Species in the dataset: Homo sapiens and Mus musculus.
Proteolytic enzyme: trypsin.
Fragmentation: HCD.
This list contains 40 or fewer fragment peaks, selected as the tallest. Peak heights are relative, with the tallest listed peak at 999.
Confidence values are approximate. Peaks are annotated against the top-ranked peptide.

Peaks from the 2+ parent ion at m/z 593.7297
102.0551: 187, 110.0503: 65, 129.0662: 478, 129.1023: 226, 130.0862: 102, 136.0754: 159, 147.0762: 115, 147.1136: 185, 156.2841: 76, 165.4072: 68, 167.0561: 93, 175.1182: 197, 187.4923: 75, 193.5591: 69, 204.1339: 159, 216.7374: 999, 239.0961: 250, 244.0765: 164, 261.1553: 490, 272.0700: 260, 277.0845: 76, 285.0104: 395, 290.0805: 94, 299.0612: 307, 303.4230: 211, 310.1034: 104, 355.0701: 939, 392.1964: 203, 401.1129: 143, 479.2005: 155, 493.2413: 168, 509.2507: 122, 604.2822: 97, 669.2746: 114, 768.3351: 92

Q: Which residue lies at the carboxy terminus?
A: Lysine, K.

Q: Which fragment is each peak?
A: 102.06: a1; 129.10: y1-H2O; 130.09: y1-NH3; 147.11: y1; 204.13: y2; 261.16: y3; 272.07: b2-H2O; 290.08: b2; 392.20: y4; 401.11: b3-H2O; 493.24: y5; 604.28: y6-NH3; 768.34: y7

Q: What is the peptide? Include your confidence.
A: EC[Carbamidomethyl]EM[Oxidation]QTMGGK, 99%

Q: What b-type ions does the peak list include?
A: b2.

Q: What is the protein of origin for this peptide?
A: Gastrotropin (Fabp6, P51162, Mus musculus), residues 69 to 78.